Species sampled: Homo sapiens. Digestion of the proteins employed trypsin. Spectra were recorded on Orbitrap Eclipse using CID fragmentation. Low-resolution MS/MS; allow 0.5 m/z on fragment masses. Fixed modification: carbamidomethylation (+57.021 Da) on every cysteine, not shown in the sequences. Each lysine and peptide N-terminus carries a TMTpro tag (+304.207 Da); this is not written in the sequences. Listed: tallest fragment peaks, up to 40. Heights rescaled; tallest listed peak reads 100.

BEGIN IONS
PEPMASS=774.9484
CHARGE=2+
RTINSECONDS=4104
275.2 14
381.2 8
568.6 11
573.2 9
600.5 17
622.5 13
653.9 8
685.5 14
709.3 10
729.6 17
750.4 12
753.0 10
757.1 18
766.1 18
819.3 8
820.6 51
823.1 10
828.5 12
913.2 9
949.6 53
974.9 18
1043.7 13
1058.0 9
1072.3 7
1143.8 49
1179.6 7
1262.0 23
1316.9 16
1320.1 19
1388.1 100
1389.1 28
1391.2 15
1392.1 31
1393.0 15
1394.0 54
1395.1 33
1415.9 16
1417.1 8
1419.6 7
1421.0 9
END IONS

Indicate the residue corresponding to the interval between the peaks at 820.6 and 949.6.
The match is glutamate (E): gap 129.0, residue mass 129.0.

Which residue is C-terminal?
Arginine, symbol R.

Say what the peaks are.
{"y5": 600.5, "y6 +E": 729.6, "y7 +V": 828.5, "y10 +SEV": 1143.8, "b3 +TSE": 622.5, "b5 +VV": 820.6, "b6 +E": 949.6, "b9 +IQA": 1262.0, "precursor-H2O 2+": 766.1}

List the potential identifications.
TSEVVEIQALR [0.98]

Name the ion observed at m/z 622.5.
At m/z 622.5: b3, corresponding to the first 3 residues (TSE), charge 1+.